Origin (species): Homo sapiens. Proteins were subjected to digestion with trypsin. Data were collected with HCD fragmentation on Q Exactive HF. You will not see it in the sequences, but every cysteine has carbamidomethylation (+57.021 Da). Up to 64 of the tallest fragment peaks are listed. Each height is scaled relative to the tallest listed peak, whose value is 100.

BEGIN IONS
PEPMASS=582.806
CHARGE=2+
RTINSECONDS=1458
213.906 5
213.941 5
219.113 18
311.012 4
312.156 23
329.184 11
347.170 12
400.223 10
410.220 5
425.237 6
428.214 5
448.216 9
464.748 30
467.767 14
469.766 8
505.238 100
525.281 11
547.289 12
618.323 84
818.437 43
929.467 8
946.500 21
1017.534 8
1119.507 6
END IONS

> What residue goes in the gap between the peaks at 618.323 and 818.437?
Gap: 200.114 | Match: lysine (K) with lactylation | Residue mass: 200.116

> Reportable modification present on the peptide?
Yes, the peptide carries lactylation on K4.

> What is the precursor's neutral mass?
The neutral mass is 1163.597 Da, from (m/z − 1.00728) × 2.

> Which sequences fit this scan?
FAQK[+72.0211]IGGSER (prob. 0.90)

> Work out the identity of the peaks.
mz,ion
219.113,b(2)
329.184,int QK[+72.0211]
347.170,b(3)
400.223,int AQK[+72.0211]
448.216,y(4)
464.748,y(8)-H2O++
505.238,y(5)
547.289,b(4)
618.323,y(6)
818.437,y(7)
929.467,y(8)-NH3
946.500,y(8)
1017.534,y(9)

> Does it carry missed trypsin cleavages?
No.

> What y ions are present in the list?
y4, y5, y6, y7, y8 and y9.